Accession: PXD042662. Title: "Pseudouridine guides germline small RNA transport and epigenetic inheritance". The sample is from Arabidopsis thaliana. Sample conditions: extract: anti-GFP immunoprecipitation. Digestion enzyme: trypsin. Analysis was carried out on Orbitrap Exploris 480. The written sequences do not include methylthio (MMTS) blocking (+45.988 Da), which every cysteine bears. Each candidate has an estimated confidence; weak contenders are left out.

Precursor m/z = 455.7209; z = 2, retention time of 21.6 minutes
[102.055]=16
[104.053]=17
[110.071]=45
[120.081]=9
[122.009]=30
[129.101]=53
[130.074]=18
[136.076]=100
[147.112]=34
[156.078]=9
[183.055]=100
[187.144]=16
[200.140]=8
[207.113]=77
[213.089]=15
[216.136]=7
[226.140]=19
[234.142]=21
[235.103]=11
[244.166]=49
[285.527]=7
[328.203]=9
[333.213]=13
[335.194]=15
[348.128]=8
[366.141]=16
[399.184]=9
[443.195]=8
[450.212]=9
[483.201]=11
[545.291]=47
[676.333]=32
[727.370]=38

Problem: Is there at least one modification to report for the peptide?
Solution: No, there is none to report.

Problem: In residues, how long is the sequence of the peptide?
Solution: 8 residues in total.

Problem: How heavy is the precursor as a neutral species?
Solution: Evaluating 2 × (m/z − 1.00728) gives 909.427 Da.

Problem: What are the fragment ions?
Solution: 147.112: y(1) +K, 234.142: y(2) +S, 333.213: y(3) +V, 545.291: y(5) +PD, 676.333: y(6) +M, 235.103: b(2) +AY, 366.141: b(3) +M, 129.101: y(1)-18, 216.136: y(2)-18, 207.113: a(2), 399.184: internal PDVS, 443.195: internal MPDV, 104.053: immonium M, 136.076: immonium Y

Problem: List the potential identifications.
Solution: AYMPDVSK 0.99

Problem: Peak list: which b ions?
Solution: b2 and b3.

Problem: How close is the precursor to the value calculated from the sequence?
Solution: The mass error is +0.7 ppm, as the calculated m/z is 455.7206.

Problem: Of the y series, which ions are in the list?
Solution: y1, y2, y3, y5 and y6.

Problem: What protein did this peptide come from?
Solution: Rubredoxin-like domain-containing protein (At5g51010, A0A178UGM8), residues 100 to 107 (shared; other genes: 1).